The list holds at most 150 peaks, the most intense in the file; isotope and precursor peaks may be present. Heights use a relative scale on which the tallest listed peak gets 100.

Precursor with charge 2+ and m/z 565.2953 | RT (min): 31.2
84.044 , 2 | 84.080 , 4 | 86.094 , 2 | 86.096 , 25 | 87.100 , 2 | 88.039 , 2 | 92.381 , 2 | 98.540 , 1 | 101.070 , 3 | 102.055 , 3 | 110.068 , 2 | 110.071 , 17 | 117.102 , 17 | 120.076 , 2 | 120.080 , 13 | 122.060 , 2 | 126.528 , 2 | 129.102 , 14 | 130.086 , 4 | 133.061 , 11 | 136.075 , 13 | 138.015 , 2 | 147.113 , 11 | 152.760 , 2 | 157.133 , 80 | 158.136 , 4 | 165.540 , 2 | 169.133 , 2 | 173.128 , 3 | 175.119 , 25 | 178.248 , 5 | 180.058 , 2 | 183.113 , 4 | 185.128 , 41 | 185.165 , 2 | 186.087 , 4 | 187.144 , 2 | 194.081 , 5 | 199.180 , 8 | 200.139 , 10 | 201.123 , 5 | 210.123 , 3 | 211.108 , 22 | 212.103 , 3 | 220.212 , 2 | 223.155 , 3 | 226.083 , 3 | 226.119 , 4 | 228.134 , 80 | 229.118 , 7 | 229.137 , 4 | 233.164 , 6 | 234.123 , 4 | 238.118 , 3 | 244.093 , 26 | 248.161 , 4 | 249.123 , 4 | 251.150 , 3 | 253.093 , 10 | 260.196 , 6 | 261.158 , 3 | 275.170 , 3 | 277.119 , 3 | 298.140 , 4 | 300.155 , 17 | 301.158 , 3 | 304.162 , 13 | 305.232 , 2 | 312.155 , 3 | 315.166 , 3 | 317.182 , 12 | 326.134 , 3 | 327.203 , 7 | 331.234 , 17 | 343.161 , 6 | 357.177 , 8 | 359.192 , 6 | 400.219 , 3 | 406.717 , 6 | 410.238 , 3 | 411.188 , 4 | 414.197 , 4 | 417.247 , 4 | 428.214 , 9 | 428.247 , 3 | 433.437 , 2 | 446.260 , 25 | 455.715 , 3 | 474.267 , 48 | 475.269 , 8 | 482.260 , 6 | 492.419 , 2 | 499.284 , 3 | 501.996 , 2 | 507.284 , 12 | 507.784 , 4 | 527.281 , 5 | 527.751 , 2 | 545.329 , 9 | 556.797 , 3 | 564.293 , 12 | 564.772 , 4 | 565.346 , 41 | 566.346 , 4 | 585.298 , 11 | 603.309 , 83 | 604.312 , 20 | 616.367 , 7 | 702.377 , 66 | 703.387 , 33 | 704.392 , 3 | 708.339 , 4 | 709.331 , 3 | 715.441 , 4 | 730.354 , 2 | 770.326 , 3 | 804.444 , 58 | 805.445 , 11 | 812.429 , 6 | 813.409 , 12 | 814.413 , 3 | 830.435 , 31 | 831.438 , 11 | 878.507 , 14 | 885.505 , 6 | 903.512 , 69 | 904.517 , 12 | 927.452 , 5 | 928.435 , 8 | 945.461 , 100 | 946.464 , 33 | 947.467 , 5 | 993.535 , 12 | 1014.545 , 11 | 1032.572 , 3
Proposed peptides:
- ALDQVEGIER (prob. 0.99)
Modifications: none
Mass error: -1.3 ppm
Explained intensity: 49%
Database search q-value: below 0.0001
Order not shown by the fragments: A1-L2
Peak labels: E-H2O immonium at 84.044, L/I immonium at 86.096, L/I immonium M+1 at 87.100, D immonium at 88.039, Q immonium at 101.070, E immonium at 102.055, a2 at 157.133, a2 M+1 at 158.136, y1 at 175.119, b2 at 185.128, internal LD-CO at 201.123, internal LD at 229.118, internal DQ at 244.093, b3 at 300.155, b3 M+1 at 301.158, y2 at 304.162, internal DQV at 343.161, internal LDQ at 357.177, y3-NH3 at 400.219, y7-H2O 2+ at 406.717, b4-NH3 at 411.188, internal QVEG at 414.197, y3 at 417.247, b4 at 428.214, y4 at 474.267, y4 M+1 at 475.269, a5 at 499.284, b5 at 527.281, y5-H2O at 585.298, y5 at 603.309, y5 M+1 at 604.312, y6 at 702.377, y7-H2O at 812.429, y7-NH3 at 813.409, y7-NH3 M+1 at 814.413, y7 at 830.435, y7 M+1 at 831.438, y8-H2O at 927.452, y8-NH3 at 928.435, y8 at 945.461, y8 M+1 at 946.464, y8 M+2 at 947.467
Apparently also in the isolation window: VQVTSAVDALK [z=2] - y1 at 147.113, b2 at 228.134, y2 at 260.196, b3 at 327.203, y3 at 331.234, b4 at 428.247, y4 at 446.260, y5 at 545.329, y6 at 616.367, y8 at 804.444, y9 at 903.512

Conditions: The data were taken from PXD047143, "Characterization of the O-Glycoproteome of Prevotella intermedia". The sample originates from Prevotella intermedia ATCC 25611 = DSM 20706. Recorded for this sample: strain: ATCC 25611. Protease used: trypsin. The measurements were made on Orbitrap Fusion Lumos.